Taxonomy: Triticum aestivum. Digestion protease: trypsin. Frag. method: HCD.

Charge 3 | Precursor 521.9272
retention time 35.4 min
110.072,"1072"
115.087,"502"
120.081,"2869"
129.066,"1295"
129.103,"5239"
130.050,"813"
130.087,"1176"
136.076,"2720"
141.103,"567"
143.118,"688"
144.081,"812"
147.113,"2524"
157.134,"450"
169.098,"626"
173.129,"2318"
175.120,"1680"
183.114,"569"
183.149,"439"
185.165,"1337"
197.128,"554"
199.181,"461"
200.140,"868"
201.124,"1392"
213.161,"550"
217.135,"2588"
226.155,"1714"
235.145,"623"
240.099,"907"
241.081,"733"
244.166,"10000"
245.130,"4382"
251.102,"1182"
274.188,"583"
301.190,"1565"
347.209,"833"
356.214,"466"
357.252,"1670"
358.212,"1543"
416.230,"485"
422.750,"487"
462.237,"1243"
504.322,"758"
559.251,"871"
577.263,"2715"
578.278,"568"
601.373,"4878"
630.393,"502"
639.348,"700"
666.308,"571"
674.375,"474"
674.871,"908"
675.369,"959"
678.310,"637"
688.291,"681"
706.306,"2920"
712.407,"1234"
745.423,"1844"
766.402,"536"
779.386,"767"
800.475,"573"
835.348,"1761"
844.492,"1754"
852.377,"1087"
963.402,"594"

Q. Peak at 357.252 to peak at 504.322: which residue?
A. The interval measures 147.070 and matches phenylalanine (F), residue mass 147.068.

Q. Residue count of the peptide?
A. Residue count: 13.

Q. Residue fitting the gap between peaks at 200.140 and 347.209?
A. Observed 147.069, residue mass 147.068, matched to phenylalanine (F).

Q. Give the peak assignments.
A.
y1 147.113
y2 244.166
y3 357.252
y4 504.322
y5 601.373
y5++ 301.190
b2 200.140
b3 347.209
b4 462.237
b5 577.263
b6 706.306
b7 835.348
b8 963.402
y1-H2O 129.103
y1-NH3 130.087
y2-H2O 226.155
y6-NH3 712.407
b2-NH3 183.114
b5-H2O 559.251
b6-H2O 688.291
a6 678.310
internal PF-CO 217.135
internal PF 245.130
internal PFL 358.212
imm F 120.081

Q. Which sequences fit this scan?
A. KAFDDEEQPFLPK
Match probability: 99%
Lower-ranked matches: -

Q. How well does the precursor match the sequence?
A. Error in ppm: -1.2 (calculated m/z 521.9278).

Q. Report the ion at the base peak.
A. Identity of m/z 244.166: y2 - the last 2 residues (PK), charge 1+.

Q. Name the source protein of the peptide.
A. Asparagine synthetase [glutamine-hydrolyzing] (CFC21_065309, A0A9R1KL77), residues 432 to 444 (not unique: other genes encoding it, 7).